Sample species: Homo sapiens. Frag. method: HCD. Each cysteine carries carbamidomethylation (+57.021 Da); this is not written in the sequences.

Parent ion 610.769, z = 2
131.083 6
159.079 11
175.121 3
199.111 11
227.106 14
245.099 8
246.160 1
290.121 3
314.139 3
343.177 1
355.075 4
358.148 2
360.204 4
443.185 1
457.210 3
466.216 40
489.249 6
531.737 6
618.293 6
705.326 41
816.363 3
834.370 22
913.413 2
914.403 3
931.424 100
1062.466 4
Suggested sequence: SAMPESEENAR
Confidence: confident
Monoisotopic mass: 1219.5139 Da
Protein's organism: Homo sapiens
Precursor neutral mass: 1219.523 Da
Residues the ladder does not order: S1-A2
Marked peaks: a2 = 131.083; b2 = 159.079; y1 = 175.121; PE-28 internal = 199.111; PE internal = 227.106; y2 = 246.160; b3 = 290.121; PES internal = 314.139; y3-17 = 343.177; MPE internal = 358.148; y3 = 360.204; PESE internal = 443.185; y8-18(2+) = 457.210; y8(2+) = 466.216; y4 = 489.249; y9(2+) = 531.737; y5 = 618.293; y6 = 705.326; y7-18 = 816.363; y7 = 834.370; y8-18 = 913.413; y8-17 = 914.403; y8 = 931.424; y9 = 1062.466